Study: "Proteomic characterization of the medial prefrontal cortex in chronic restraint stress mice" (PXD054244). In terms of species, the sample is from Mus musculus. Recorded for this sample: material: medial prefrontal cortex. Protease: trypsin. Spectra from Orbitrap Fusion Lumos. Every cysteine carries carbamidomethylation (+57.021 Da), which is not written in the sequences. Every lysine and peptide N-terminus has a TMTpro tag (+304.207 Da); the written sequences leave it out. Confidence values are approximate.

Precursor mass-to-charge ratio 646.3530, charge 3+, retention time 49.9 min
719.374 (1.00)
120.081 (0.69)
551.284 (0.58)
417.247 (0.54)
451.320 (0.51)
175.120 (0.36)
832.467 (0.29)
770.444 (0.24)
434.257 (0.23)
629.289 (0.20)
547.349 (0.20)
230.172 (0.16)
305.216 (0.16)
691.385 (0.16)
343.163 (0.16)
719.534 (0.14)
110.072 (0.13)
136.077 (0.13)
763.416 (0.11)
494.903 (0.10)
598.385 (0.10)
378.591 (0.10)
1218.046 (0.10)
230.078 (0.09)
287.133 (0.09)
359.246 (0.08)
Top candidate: MDPAIFSTGDFK (prob. 0.99)
Modifications: only the fixed ones
Formula: C76[13C]14H139N15[15N]4O25S
Monoisotopic mass: 1936.0261 Da
Intensity explained: 54%
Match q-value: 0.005
Protein: Autophagy-related protein 2 homolog B (Atg2b, Q80XK6)
Protein positions: 549-560
Species: Mus musculus
Measured neutral mass: 1936.037 Da
Order not shown by the fragments: M1-D2, P3-A4, F6-T8, G9-D10
Ions assigned: {"b(4)": 719.374, "imm(F)": 120.081, "b(2)": 551.284, "y(1)": 451.320, "b(5)": 832.467, "y(4)": 770.444, "tag ion": 305.216, "y(2)": 598.385}